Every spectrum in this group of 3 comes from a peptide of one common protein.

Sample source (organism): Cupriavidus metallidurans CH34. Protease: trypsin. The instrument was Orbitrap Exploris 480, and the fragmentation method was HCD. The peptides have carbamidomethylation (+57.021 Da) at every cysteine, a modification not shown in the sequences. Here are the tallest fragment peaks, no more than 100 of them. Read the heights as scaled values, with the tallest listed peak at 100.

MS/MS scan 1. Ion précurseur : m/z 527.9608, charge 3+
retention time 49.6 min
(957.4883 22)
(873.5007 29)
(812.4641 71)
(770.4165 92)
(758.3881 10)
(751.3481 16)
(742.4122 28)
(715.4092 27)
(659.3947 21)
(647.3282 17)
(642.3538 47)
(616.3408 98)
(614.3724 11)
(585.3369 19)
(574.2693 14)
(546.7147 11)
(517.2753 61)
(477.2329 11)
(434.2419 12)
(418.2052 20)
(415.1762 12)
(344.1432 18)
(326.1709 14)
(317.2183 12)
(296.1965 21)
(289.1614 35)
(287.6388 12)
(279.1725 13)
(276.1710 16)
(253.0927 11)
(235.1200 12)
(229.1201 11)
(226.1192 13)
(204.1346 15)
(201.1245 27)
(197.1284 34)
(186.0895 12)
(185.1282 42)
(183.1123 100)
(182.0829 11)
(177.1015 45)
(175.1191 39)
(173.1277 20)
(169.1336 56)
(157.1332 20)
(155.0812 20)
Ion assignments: 183.11 -> internal-SL-H2O, 616.34 -> y(5), 770.42 -> b(7), 812.46 -> y(7), 517.28 -> y(4), 169.13 -> internal-PV-CO, 642.35 -> b(6), 175.12 -> y(1), 289.16 -> y(2), 197.13 -> internal-PV, 715.41 -> y(6), 201.12 -> internal-SL, 296.20 -> internal-PVV, 418.21 -> y(3), 173.13 -> internal-SL-CO, 585.34 -> b(5), 226.12 -> internal-QP, 186.09 -> internal-GQ, 434.24 -> b(8)(2+), 229.12 -> internal-VE
Proposed peptide: LRDSLGQPVVVENR (almost certain)

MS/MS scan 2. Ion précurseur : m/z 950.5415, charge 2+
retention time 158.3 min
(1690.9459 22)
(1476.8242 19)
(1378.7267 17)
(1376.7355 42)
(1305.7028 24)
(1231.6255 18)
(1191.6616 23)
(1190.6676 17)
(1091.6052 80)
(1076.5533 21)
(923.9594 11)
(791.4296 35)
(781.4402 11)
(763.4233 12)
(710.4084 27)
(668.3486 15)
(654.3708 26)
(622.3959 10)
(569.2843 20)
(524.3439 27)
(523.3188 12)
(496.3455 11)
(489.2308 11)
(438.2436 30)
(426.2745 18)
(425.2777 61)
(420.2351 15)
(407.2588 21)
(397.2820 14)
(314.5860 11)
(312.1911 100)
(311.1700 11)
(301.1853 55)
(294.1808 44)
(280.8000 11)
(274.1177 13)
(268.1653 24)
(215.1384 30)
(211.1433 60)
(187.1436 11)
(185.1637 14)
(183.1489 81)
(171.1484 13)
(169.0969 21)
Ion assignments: 312.19 -> b(3), 183.15 -> a(2), 1091.61 -> y(10), 425.28 -> b(4), 211.14 -> b(2), 301.19 -> y(3), 294.18 -> b(3)-H2O, 1376.74 -> y(13), 791.43 -> b(15)-H2O(2+), 215.14 -> internal-IT, 438.24 -> y(4), 524.34 -> b(5), 710.41 -> b(7), 1305.70 -> y(12), 1191.66 -> y(11) iso1, 407.26 -> b(4)-H2O, 569.28 -> y(5), 1190.67 -> y(11), 420.24 -> y(4)-H2O, 668.35 -> y(6), 397.28 -> a(4), 311.17 -> internal-VPN, 496.35 -> a(5), 187.14 -> internal-IT-CO, 781.44 -> y(7)
Proposed peptide: PITLVADVPNVLVMHPGK (almost certain)

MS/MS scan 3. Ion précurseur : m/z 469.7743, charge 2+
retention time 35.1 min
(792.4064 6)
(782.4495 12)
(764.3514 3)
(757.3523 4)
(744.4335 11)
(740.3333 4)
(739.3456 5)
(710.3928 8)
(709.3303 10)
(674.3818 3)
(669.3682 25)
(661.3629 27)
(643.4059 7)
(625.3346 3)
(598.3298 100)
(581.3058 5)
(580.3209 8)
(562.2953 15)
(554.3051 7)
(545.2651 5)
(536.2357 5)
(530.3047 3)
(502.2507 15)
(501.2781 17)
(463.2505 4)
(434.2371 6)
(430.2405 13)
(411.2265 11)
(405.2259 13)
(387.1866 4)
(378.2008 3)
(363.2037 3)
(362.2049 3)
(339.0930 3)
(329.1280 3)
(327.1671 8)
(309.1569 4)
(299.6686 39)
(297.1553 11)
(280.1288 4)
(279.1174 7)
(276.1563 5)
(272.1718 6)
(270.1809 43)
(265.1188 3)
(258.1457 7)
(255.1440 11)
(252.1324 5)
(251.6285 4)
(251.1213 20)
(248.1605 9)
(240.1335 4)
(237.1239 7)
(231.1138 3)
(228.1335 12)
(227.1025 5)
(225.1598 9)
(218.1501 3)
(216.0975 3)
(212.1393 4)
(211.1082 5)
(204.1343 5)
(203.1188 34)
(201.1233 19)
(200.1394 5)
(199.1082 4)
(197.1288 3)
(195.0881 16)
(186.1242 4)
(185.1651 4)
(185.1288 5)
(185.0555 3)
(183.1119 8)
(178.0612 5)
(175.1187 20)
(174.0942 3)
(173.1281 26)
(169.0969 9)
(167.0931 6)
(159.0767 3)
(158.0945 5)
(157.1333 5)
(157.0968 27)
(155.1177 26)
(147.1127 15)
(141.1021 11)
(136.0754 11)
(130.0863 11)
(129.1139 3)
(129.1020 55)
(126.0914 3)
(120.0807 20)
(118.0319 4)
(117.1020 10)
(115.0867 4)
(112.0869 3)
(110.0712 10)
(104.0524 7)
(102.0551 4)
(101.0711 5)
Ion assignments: 598.33 -> y(6), 129.10 -> a(2), 270.18 -> b(3), 299.67 -> y(6)(2+), 157.10 -> b(2), 669.37 -> y(7), 175.12 -> y(1), 501.28 -> y(5), 430.24 -> y(4), 782.45 -> y(8), 297.16 -> internal-APAG, 255.14 -> y(2)-NH3, 580.32 -> y(6)-H2O, 327.17 -> internal-PAGT, 272.17 -> y(2), 581.31 -> y(6)-NH3, 158.09 -> y(1)-NH3, 240.13 -> internal-APA, 112.09 -> imm(R-NH3), 129.11 -> imm(R)
Proposed peptide: GVLAPAGTPR (almost certain)

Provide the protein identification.
Extra-cytoplasmic Solute Receptor (bug, Q1LQ62).

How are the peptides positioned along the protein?
LRDSLGQPVVVENR (58-71), PITLVADVPNVLVMHPGK (121-138), GVLAPAGTPR (265-274).

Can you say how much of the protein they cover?
covered=42; length=335 residues; coverage=13%